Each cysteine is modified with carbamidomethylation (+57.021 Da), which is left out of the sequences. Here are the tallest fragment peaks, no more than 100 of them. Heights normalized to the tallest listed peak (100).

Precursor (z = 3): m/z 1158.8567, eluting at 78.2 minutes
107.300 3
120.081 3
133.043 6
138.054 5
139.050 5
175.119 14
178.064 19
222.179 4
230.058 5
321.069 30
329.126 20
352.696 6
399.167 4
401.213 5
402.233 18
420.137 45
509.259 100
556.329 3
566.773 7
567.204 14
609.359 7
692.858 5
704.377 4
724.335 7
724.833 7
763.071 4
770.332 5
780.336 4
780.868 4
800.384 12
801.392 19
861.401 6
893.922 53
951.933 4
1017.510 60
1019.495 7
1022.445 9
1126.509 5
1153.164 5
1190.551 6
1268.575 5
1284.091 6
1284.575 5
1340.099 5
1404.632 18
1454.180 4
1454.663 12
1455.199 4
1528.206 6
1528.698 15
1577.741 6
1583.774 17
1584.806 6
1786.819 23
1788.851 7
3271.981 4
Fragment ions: 175.119 (y1); 401.213 (y3); 704.377 (y5); 352.696 (y5^2); 1017.510 (y8); 509.259 (y8^2); 566.773 (y9^2); 724.335 (y11^2); 780.868 (y12^2); 1786.819 (y14); 893.922 (y14^2); 1126.509 (y18^2); 1190.551 (y19^2); 1404.632 (y22^2); 1454.180 (y23^2); 321.069 (b2); 420.137 (b3); 567.204 (b4); 133.043 (a1); 770.332 (internal-PELWED); 120.081 (Imm-F); 724.833 (y11^2 isotope)
Rank 1: CCVFVNQWQVNHDPELWEDPSEFRPER at M+1 - moderate, 75%; alternatively CCVFVN(deam)QWQVNHDPELWEDPSEFRPER - very low, 5%

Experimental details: Source species: Homo sapiens. The sample: material: liver tissue; method: LC-MS/MS, Q Exactive HF. Digested with trypsin. These are HCD spectra.